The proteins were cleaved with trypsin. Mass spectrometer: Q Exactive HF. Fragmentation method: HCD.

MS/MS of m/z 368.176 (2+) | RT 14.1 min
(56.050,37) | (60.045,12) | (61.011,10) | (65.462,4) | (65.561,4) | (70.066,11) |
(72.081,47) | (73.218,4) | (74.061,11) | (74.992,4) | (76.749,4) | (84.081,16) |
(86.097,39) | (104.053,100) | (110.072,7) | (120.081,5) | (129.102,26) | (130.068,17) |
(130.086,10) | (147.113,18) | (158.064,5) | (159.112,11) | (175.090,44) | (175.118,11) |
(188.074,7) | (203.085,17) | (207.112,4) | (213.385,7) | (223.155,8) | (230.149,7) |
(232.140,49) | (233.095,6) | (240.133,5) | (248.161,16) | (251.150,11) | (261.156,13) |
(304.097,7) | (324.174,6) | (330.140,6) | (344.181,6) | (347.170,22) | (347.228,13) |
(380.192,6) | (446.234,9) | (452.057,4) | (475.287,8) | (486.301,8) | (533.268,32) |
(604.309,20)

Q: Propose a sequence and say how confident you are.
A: MASVN(+0.98)GR (prob. 99%)

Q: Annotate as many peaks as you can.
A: 175.118 [y1], 232.140 [y2], 347.170 [y3], 446.234 [y4], 533.268 [y5], 604.309 [y6], 203.085 [b2], 330.140 [y3-17], 175.090 [a2], 60.045 [Imm-S], 72.081 [Imm-V], 104.053 [Imm-M]

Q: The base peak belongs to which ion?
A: m/z 104.053 is assigned as Imm-M, that is, the immonium ion of methionine.

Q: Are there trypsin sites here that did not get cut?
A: No site was missed.

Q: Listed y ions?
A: y1, y2, y3, y4, y5 and y6.